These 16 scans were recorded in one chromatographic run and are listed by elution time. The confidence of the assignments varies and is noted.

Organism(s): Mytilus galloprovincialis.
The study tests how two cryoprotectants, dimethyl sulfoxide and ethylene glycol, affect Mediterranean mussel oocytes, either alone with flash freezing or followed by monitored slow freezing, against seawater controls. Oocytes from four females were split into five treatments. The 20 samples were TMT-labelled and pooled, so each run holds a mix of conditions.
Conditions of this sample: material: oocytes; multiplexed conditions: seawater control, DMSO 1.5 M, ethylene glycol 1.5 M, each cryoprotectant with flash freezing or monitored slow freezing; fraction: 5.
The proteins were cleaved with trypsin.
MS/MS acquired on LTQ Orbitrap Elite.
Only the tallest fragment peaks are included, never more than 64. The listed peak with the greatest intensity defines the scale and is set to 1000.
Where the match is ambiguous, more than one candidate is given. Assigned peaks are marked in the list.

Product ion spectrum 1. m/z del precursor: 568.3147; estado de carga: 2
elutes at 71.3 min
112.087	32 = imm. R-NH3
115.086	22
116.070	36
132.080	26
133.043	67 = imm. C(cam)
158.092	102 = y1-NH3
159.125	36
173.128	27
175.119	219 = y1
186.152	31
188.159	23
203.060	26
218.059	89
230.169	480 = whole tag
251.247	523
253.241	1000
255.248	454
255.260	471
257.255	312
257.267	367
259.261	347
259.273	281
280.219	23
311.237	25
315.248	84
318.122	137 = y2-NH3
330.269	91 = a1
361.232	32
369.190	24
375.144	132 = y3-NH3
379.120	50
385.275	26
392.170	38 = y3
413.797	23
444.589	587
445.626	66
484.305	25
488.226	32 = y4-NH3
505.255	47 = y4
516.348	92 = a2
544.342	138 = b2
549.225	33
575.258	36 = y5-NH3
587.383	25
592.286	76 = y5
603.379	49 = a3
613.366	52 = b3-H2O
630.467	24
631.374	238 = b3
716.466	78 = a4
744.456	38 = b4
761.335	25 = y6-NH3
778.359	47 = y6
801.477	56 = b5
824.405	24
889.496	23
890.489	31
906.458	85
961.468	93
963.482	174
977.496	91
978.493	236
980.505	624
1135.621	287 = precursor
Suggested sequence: K(+229.16)WSLGC(+57.02)R
Posterior probability: 80%
Lower-ranked matches: (+229.16)-KWSLGC(+57.02)R, probability 15%
These differ only in where the modification sits.

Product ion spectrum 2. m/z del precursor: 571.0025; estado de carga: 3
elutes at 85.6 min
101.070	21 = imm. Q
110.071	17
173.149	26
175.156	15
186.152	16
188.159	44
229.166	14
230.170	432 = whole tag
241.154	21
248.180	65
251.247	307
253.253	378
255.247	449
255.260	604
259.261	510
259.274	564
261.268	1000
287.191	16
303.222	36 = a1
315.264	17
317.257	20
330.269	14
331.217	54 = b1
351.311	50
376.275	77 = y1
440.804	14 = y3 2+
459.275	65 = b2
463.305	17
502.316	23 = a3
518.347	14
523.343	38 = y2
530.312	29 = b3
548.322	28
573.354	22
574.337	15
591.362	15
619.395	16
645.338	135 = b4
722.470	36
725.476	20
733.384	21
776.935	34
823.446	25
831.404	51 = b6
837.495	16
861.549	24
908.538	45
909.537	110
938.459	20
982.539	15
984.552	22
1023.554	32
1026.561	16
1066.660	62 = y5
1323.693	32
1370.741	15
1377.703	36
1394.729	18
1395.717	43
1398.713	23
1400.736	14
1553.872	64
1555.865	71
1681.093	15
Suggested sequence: (+229.16)-TQAN(+0.98)ADK(+229.16)FK(+229.16)
Posterior probability: 90%

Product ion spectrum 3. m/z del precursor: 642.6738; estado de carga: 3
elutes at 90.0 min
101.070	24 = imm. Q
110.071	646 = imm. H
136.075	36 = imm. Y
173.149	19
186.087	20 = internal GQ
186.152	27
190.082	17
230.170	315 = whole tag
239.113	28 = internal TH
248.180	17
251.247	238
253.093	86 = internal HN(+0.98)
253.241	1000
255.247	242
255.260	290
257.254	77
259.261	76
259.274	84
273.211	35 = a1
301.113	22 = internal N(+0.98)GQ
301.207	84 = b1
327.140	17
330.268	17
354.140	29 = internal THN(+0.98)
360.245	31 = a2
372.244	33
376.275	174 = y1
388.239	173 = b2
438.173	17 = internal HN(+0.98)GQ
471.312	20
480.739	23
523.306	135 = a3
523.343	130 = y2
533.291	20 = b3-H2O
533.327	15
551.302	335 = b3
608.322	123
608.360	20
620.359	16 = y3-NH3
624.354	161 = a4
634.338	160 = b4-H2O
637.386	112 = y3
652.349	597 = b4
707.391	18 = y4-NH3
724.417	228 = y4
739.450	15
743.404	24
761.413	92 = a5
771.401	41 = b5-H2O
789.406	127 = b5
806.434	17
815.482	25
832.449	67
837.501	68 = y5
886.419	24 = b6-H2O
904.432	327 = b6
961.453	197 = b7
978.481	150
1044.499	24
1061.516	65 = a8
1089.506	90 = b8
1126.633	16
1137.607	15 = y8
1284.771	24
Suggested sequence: (+229.16)-ASYTHN(+0.98)GQLSNFK(+229.16)
Posterior probability: 99%

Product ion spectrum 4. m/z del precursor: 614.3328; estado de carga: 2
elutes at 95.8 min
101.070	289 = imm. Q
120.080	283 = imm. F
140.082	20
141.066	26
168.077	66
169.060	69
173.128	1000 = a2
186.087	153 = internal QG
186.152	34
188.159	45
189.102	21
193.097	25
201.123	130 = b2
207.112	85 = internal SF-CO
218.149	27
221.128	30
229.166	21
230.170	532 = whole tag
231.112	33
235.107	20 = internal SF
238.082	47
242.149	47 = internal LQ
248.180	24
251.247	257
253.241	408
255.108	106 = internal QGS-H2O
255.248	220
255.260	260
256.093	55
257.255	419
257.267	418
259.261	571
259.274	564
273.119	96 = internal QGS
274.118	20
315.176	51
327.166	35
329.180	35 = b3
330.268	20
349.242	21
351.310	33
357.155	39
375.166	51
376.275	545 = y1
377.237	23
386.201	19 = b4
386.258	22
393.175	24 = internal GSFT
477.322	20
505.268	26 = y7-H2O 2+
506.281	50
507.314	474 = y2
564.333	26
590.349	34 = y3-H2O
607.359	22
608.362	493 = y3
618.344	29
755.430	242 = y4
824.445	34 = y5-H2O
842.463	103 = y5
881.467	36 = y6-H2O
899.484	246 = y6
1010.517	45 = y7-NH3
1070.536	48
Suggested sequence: SLQGSFTMK(+229.16)
Posterior probability: 99%

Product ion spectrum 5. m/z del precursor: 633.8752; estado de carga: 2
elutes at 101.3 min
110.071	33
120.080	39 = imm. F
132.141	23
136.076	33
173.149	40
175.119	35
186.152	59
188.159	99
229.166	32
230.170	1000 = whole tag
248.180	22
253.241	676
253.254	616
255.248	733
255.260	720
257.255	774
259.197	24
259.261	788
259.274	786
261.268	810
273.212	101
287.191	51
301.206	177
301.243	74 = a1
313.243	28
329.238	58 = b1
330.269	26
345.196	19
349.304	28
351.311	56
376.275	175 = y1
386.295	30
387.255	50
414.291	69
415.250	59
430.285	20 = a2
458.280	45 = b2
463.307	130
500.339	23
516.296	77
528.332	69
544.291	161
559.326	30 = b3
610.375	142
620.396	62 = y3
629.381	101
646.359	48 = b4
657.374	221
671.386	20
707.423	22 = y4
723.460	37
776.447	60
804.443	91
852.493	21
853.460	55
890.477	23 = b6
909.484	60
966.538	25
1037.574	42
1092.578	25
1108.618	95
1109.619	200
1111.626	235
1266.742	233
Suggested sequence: (+229.16)-VETSPFK(+229.16) as its M+1 isotope
Posterior probability: 50%
Lower-ranked matches: (+229.16)-ALNEFSK(+229.16), probability 15%
Another sequence also explains some of the peaks.

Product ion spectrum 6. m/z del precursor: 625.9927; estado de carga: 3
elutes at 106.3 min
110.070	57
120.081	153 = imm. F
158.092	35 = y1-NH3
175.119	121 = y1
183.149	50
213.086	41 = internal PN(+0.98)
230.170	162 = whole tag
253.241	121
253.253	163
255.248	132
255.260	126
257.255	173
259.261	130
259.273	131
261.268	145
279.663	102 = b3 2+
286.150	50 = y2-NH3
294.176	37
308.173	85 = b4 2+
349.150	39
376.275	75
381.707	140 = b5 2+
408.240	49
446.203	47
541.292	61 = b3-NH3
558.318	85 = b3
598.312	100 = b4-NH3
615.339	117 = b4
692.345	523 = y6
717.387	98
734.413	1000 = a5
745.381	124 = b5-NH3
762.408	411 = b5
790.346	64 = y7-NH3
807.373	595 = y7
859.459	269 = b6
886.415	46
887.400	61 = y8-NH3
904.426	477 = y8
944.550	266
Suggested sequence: (+229.16)-RGDGFPLPN(+0.98)GGFQQR
Posterior probability: 70%

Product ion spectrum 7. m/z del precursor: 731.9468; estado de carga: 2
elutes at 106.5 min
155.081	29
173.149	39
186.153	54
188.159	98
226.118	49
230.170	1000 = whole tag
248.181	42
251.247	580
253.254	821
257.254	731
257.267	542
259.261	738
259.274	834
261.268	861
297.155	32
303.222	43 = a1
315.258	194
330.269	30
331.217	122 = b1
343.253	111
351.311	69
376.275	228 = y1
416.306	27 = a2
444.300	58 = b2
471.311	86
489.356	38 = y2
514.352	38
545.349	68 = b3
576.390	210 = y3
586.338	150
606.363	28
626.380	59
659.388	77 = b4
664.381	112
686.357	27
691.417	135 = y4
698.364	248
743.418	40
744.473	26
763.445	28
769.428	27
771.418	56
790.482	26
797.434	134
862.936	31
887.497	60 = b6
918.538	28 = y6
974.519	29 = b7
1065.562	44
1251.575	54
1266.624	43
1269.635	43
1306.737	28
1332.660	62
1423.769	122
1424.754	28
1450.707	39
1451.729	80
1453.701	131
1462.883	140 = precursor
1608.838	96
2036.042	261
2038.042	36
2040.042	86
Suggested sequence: (+229.16)-TITNIN(+0.98)SIK(+229.16)
Posterior probability: 90%

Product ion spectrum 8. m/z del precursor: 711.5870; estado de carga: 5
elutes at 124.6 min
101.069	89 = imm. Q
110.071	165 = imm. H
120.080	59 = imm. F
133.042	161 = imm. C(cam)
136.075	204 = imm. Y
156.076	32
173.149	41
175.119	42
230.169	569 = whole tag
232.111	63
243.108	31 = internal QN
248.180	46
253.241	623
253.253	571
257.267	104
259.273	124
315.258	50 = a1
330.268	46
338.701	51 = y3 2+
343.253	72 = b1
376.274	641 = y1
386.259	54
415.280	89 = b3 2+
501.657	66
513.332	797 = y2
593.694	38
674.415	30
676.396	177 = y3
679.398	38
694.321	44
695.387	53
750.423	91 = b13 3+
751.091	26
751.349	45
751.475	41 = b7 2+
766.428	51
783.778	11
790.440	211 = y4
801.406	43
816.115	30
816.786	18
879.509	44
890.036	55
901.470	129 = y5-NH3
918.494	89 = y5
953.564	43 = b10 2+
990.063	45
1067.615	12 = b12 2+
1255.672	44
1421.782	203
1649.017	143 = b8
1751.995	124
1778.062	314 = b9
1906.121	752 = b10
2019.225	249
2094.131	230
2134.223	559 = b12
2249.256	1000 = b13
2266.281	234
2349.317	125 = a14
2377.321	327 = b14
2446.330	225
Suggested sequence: (+229.16)-IK(+229.16)EVSEK(+229.16)FEQIDN(+0.98)QC(+57.02)VQNYHK(+229.16)
Posterior probability: 70%
Lower-ranked matches: (+229.16)-IK(+229.16)EVSEK(+229.16)FEQIDNQ(+0.98)C(+57.02)VQNYHK(+229.16), probability 20%

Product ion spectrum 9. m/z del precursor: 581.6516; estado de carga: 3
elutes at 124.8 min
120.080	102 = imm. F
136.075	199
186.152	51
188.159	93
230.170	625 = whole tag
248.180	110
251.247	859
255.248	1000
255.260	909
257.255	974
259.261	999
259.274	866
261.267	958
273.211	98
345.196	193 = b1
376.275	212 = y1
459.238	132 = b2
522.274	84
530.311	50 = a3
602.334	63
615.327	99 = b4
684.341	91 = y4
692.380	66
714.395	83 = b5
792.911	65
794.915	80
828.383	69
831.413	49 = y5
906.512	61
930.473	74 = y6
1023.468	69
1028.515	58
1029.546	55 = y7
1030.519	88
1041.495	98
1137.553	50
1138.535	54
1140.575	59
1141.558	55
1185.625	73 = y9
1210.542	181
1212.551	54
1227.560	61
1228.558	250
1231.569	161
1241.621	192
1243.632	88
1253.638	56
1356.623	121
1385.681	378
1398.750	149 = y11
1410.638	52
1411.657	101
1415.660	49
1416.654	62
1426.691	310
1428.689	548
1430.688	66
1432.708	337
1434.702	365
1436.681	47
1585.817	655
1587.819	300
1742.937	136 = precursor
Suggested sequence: (+229.16)-DNVGVVVFGNDK(+229.16), carrying a sodium ion in place of a proton (+21.982 Da) at an undetermined site
Posterior probability: 40%

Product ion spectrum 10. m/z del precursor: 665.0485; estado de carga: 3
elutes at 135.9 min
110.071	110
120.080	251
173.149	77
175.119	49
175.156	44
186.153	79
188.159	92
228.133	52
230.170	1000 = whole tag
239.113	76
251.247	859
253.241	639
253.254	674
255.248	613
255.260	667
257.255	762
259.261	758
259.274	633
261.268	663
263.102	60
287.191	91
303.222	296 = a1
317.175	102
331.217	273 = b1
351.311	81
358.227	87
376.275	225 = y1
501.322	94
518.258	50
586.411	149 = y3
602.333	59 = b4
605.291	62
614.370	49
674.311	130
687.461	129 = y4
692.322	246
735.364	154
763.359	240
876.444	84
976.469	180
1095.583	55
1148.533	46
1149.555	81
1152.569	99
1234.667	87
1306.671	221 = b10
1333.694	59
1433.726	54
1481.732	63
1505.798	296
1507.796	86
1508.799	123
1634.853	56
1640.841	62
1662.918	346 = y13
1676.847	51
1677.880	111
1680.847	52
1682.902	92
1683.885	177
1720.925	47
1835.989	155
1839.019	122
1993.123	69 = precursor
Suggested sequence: (+229.16)-TPSSININLDTPIK(+229.16) + a sodium ion in place of a proton (+21.982 Da) (site open)
Posterior probability: 35%

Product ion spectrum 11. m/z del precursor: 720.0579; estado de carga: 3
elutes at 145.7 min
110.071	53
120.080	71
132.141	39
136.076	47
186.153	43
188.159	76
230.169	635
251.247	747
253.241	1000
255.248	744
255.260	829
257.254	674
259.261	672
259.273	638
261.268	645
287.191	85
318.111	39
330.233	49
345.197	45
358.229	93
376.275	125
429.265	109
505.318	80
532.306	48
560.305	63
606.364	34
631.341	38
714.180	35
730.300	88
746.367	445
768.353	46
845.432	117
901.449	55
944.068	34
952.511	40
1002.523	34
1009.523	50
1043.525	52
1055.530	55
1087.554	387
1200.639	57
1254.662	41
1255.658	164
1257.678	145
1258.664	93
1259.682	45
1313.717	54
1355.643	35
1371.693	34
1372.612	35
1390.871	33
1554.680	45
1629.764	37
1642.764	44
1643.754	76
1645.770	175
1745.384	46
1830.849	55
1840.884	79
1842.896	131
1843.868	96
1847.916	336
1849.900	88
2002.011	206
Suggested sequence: unassigned

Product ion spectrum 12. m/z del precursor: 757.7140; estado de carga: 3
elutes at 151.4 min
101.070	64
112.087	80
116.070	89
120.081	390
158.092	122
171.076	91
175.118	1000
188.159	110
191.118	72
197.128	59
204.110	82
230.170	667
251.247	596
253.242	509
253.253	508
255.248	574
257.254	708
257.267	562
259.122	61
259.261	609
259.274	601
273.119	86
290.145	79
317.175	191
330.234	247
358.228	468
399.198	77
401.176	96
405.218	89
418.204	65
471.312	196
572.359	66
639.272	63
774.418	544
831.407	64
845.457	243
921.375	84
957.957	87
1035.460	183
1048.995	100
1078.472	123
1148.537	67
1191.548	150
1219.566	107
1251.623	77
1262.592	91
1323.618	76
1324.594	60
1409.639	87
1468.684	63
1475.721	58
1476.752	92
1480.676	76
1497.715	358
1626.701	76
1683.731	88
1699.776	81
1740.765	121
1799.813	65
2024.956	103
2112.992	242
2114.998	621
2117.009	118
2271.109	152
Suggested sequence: no reliable match

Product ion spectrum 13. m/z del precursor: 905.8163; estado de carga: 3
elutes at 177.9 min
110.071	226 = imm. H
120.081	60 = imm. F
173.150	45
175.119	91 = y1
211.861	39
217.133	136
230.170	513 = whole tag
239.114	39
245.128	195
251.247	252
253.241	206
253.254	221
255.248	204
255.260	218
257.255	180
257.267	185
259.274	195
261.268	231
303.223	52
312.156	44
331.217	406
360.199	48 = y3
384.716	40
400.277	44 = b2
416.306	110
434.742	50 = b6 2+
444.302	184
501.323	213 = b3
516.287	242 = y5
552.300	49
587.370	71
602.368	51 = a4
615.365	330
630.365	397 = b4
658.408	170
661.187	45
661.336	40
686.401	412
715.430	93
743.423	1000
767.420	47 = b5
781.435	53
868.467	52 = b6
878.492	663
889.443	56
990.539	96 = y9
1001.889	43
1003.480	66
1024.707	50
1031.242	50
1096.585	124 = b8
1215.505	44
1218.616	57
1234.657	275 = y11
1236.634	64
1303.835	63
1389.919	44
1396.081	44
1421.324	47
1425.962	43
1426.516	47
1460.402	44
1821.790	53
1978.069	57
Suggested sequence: (+229.16)-GITEHTIDIN(+0.98)GVPFLFVDVGGQR as its M+1 isotope
Posterior probability: 90%

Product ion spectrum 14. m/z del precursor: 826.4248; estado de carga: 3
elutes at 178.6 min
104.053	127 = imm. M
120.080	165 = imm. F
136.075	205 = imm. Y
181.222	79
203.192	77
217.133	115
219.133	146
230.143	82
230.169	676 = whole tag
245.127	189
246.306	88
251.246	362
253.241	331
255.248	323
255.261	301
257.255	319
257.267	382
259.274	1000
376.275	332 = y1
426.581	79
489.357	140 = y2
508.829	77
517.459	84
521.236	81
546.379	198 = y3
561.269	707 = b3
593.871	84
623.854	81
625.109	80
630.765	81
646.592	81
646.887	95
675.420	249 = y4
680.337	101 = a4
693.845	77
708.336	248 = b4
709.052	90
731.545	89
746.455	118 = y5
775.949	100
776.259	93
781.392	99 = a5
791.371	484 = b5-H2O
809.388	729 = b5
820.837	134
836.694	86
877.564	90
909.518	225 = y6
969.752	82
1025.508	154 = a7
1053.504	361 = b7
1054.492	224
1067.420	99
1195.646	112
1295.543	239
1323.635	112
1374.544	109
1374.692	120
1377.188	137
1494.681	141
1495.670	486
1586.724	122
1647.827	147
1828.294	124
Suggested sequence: (+229.16)-SEDFTPFMVN(+0.98)GIYAEGLK(+229.16)
Posterior probability: 90%

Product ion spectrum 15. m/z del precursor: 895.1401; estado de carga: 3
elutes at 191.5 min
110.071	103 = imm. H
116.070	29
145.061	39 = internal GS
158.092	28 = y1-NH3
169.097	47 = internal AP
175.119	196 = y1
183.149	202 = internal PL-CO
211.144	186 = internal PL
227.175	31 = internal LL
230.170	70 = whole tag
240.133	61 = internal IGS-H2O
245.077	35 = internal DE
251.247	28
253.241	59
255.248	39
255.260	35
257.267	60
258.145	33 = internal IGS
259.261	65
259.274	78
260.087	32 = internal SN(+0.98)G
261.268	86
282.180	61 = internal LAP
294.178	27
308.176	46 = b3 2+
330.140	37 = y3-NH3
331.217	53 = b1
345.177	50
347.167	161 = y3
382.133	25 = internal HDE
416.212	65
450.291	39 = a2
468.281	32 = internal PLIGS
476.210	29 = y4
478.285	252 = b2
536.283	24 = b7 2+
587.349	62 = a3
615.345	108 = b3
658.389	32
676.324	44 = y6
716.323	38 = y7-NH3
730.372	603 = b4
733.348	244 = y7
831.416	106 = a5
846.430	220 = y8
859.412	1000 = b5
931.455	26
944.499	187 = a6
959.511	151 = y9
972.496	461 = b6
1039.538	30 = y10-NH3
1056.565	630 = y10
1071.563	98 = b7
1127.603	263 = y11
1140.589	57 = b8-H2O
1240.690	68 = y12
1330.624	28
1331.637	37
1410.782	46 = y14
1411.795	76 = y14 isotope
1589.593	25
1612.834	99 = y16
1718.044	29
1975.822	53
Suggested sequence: (+229.16)-TFHDELVSN(+0.98)GLLAPLIGSIEGDR
Posterior probability: 90%

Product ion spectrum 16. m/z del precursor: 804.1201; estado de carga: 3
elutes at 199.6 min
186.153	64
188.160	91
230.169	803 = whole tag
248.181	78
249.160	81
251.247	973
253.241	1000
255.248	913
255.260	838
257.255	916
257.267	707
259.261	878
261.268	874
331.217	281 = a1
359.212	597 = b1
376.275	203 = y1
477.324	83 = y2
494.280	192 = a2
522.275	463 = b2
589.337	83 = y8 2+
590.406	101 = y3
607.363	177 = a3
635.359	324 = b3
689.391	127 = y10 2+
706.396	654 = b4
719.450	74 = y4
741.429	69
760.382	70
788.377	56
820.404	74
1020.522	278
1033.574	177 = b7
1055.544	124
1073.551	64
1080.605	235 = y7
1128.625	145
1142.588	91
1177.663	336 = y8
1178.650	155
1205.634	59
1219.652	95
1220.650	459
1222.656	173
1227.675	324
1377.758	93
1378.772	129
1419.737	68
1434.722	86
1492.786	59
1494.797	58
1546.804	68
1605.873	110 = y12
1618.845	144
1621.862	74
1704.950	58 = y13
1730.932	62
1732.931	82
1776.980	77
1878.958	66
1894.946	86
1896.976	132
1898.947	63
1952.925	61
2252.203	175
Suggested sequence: (+229.16)-EYIAVLDSLPPLEEITK(+229.16) and a sodium ion in place of a proton (+21.982 Da), position not fixed by the fragments
Posterior probability: 90%